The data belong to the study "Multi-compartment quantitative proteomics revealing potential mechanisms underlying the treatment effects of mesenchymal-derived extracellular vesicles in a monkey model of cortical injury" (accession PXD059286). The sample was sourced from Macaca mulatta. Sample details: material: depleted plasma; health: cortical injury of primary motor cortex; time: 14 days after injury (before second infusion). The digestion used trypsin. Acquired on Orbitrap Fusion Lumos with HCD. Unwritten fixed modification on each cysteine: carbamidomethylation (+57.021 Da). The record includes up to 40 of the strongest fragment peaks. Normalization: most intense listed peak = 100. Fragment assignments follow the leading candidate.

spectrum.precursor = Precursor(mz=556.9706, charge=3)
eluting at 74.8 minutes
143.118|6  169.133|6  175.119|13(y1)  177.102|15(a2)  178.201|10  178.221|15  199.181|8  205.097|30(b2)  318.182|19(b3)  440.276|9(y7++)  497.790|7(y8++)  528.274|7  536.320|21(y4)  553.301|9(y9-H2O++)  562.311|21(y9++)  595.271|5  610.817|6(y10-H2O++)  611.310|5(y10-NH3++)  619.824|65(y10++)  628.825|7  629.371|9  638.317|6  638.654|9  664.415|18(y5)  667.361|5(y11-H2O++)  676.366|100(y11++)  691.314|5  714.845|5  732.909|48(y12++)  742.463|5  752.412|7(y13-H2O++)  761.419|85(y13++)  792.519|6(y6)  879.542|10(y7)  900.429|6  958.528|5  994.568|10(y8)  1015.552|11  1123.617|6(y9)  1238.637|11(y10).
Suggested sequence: FGLLDEDSKKTFLR
Match probability: 0.99
Modified residues: none; Formula: C76H121N19O23; Calculated monoisotopic mass: 1667.8883 Da; Error: +1.0 ppm; Intensity explained: 81%; Source protein: Uncharacterized protein (LOC721200, A0A1D5Q2R8); Protein positions: 283-296; Species: Macaca mulatta; Observed mass: 1667.890 Da